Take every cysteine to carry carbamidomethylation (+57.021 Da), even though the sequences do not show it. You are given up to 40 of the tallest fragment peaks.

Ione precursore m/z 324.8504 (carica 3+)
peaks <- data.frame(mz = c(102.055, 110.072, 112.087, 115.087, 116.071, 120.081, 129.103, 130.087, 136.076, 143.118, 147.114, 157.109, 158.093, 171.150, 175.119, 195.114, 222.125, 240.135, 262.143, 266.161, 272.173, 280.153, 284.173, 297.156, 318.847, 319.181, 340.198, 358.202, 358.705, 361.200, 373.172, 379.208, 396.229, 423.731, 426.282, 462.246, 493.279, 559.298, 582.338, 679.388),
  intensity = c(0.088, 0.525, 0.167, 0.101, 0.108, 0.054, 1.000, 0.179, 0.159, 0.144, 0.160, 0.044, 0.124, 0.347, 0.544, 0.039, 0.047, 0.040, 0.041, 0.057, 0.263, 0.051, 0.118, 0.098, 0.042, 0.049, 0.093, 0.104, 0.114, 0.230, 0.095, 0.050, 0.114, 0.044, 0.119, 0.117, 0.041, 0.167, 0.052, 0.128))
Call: EKRPTWR, 0.99
Formula: C43H69N15O11; Error: -0.7 ppm; Intensity explained: 29%; Backbone bonds with an ion: 5 of 6; Species: Neurospora crassa; Stretches of unproven order: E1-K2
Fragment matches: 175.119: y1, 361.200: y2, 462.246: y3, 559.298: y4, 280.153: y4^2, 358.202: y5^2, 157.109: y1-H2O, 158.093: y1-NH3, 240.135: b2-H2O, 102.055: a1, 318.847: precursor-H2O^3, 112.087: imm. R-NH3, 319.181: precursor-H2O^3 isotope

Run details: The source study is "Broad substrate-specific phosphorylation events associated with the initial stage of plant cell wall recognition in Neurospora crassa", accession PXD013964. The biological source of the sample is Neurospora crassa. Conditions of this sample: strain: FGSC 2489; genotype: wild type; medium: Vogel's salts, pre-grown on 2% sucrose; treatment: D-xylose; dose: 2 mM; time: 2 minute. Proteins were proteolysed with trypsin. Instrument for these spectra: Q Exactive.